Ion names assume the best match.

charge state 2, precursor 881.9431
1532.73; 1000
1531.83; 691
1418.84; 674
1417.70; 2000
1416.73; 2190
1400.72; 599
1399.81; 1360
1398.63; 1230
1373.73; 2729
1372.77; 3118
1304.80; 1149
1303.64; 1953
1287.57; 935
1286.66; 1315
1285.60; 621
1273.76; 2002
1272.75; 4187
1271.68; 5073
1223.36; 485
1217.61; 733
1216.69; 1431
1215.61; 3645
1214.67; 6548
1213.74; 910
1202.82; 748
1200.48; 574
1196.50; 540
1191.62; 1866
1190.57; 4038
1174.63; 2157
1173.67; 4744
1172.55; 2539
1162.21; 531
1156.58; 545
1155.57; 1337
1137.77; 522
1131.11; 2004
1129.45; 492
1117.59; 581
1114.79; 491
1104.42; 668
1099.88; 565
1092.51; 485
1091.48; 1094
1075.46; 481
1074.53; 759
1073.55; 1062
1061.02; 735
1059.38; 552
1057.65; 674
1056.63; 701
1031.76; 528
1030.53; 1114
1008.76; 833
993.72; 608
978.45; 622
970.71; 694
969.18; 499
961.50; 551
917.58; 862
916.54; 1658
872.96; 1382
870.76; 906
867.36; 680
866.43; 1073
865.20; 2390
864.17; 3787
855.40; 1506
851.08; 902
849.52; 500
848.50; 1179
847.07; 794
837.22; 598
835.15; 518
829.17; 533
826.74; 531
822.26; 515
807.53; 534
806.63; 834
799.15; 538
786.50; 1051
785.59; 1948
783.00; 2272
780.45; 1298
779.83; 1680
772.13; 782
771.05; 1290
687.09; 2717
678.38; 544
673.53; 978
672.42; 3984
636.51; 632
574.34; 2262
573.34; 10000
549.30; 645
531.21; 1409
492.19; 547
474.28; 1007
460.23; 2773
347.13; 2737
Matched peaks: y3 at 347.13, y4 at 460.23, y5 at 573.34, y6 at 672.42, y7 at 785.59, y8 at 916.54, y9 at 1030.53, y10 at 1117.59, y11 at 1214.67, y12 at 1271.68, y12^2 at 636.51, y13 at 1372.77, y13^2 at 687.09, y15^2 at 779.83, b5 at 492.19, b6 at 549.30, b10 at 978.45, b11 at 1091.48, b12 at 1190.57, b13 at 1303.64, b14 at 1416.73, b15 at 1531.83, y15-H2O^2 at 771.05, b5-H2O at 474.28, b6-H2O at 531.21, b10-NH3 at 961.50, b11-H2O at 1073.55, b12-H2O at 1172.55, b13-H2O at 1285.60, b13-NH3 at 1286.66, b14-H2O at 1398.63, precursor-H2O^2 at 872.96, y5+i at 574.34, y6+i at 673.53, y7+i at 786.50, y8+i at 917.58, b11+i at 1092.51, b12+i at 1191.62, y11+i at 1215.61, y12+i at 1272.75, b13-NH3+i at 1287.57, b13+i at 1304.80, y13+i at 1373.73, b14+i at 1417.70
Peptide call: GFGETGPSNMLVLIDGR
P(correct): 0.99
Modified residues: none
Molecular formula: C76H123N21O25S
Precursor mass error: -0.2 ppm
Bonds covered: 13 of 16
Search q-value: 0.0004
Neutral mass: 1761.872 Da
Order not shown by the fragments: G1-F2, G3-E4, G16-R17

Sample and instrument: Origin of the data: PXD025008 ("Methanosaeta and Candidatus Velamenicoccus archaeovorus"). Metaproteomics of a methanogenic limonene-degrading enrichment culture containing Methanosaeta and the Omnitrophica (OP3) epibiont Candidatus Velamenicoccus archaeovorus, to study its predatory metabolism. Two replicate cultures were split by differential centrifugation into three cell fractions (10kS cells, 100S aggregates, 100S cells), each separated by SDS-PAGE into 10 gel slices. The protein sample was treated with trypsin for digestion. Mass spectrometer: LTQ Orbitrap Velos. Fragmentation method: CID. MS2 resolution: low (0.5 m/z tolerance).